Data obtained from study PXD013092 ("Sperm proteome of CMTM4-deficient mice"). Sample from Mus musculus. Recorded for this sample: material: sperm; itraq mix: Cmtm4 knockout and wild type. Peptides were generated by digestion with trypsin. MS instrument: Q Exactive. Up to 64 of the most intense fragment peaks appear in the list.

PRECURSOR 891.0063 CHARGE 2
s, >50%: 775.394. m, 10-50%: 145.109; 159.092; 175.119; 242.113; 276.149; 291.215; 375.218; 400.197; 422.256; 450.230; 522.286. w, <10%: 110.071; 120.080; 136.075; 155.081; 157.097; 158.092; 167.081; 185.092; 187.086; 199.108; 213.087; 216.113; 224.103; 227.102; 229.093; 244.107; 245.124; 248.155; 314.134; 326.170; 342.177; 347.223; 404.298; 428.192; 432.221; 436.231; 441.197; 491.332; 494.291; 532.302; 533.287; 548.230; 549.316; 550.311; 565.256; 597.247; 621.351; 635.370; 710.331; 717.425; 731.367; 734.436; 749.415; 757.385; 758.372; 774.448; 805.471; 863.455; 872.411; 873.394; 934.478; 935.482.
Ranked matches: {"[iTRAQ4plex]-MVFINNIALAQMK[iTRAQ4plex]": 0.99}
Mods: an iTRAQ 4-plex tag on the N-terminus and an iTRAQ 4-plex tag on K13
Formula: C75[13C]6H137N19[15N]2O19S2
Calculated monoisotopic mass: 1779.9983 Da
Explained intensity: 33%
Cleavages seen: 12 of 12
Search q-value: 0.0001
Observed mass: 1779.998 Da
Fragment ions: y1 291.215 | b3 522.286 | b1 276.149 | y2 422.256 | intact tag 145.109 | b2 375.218 | y4 621.351 | y6 805.471 | a3 494.291 | y3-NH3 533.287 | y3 550.311 | a1 248.155 | y5 734.436 | INN internal 342.177 | imm. F 120.080 | b6 863.455 | a2 347.223 | b5 749.415 | y3-H2O 532.302 | b4 635.370